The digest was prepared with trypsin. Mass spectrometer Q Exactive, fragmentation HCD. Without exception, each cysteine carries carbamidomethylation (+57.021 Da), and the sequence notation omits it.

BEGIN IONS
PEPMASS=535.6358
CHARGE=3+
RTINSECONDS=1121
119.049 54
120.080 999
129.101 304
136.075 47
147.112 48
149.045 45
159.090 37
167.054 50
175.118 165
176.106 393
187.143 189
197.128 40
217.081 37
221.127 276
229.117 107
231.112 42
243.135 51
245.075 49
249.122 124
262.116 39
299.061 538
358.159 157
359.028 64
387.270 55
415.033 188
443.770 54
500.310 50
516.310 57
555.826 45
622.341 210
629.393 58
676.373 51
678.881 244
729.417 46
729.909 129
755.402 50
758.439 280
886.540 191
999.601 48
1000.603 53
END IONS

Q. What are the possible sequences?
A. FTIDELKELEIVR (prob. 0.99)

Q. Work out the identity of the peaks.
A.
120.080 → Imm-F
175.118 → y1
217.081 → int DE-CO
221.127 → a2
229.117 → int ID
231.112 → b2-H2O
243.135 → int EL
245.075 → int DE
249.122 → b2
358.159 → int IDE
387.270 → y3
443.770 → y7++
500.310 → y8++
516.310 → y4
555.826 → y9-H2O++
622.341 → y10++
629.393 → y5
678.881 → y11++
729.417 → y12++
758.439 → y6
886.540 → y7
999.601 → y8
1000.603 → y8 isotope

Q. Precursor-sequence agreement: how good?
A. That is an error of +2.1 ppm, since the calculated m/z is 535.6347.